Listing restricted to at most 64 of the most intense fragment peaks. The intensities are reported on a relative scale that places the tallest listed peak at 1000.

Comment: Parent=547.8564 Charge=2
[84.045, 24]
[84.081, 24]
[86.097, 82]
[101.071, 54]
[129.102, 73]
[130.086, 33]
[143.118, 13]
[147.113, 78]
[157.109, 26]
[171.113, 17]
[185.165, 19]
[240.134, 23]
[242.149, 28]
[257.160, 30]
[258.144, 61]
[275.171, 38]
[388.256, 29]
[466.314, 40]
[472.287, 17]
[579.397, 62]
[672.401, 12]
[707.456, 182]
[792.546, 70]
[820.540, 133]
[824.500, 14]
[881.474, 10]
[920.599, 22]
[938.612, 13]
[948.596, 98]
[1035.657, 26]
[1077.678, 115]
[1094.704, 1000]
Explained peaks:
147.113: y1 +K
275.171: y2 +Q
388.256: y3 +L
466.314: b4
579.397: b5 +L
707.456: b6 +Q
820.540: b7 +L
948.596: b8 +Q
129.102: y1-H2O
130.086: y1-NH3
257.160: y2-H2O
258.144: y2-NH3
792.546: a7
920.599: a8
1094.704: prec
84.045: immonium Q-NH3
84.081: immonium K-NH3
86.097: immonium L/I
101.071: immonium Q
Peptide call: RPLVLQLQK
ID confidence: almost certain
Modifications: none; Molecular formula: C50H91N15O12; Calculated monoisotopic mass: 1093.6972 Da; Mass error: +1.0 ppm; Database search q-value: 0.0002; Measured neutral mass: 1093.698 Da; Order not shown by the fragments: R1-V4

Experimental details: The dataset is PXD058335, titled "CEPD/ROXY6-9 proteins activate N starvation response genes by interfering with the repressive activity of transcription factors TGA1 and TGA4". Origin (species): Arabidopsis thaliana. Conditions of this sample: strain: Col-0; material: root; treatment: biotin 150 µM, 1 h; extract: streptavidin pull-down of biotinylated proteins. Protein digestion was performed with trypsin. Spectrometer: Q Exactive HF. Fragment m/z values are singly charged equivalents where a charge could be assigned, and as recorded otherwise.